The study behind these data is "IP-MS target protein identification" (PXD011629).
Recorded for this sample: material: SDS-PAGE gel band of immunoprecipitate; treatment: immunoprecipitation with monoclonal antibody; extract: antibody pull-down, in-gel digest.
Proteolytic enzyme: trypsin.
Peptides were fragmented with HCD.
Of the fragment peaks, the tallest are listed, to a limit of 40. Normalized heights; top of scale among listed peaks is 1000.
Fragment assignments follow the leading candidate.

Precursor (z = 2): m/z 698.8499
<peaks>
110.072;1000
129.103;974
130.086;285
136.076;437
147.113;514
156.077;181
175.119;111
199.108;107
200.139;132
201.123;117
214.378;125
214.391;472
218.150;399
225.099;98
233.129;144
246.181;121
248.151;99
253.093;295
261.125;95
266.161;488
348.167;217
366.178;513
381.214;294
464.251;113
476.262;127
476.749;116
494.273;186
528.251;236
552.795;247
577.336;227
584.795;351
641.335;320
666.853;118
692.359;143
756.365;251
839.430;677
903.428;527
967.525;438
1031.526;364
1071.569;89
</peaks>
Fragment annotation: immonium H (110.072), y1-H2O (129.103), y7-CH4SO (839.430), y7 (903.428), y1 (147.113), b3 (366.178), internal-HK (266.161), y8-CH4SO (967.525), immonium Y (136.076), y2 (218.150), y8 (1031.526), y9^2 (584.795), b5 (641.335), internal-DH (253.093), y3 (381.214), y1-NH3 (130.086), b6 (756.365), y9-CH4SO^2 (552.795), y4 (528.251), y5-CH4SO (577.336), b3-H2O (348.167), b4 (494.273), y6-CH4SO (692.359), y2-H2O (200.139), b4-H2O (476.262), parent-CH4SO^2 (666.853), a2 (201.123), y4-CH4SO (464.251), internal-DH-CO (225.099), internal-LM(+15.99) (261.125)
Likeliest peptide: LDHKFDLM(+15.99)YAK - 80%; IDHKFDLM(+15.99)YAK - 20%
I/L variants: identical fragment masses.
Neutral mass: 1395.685 Da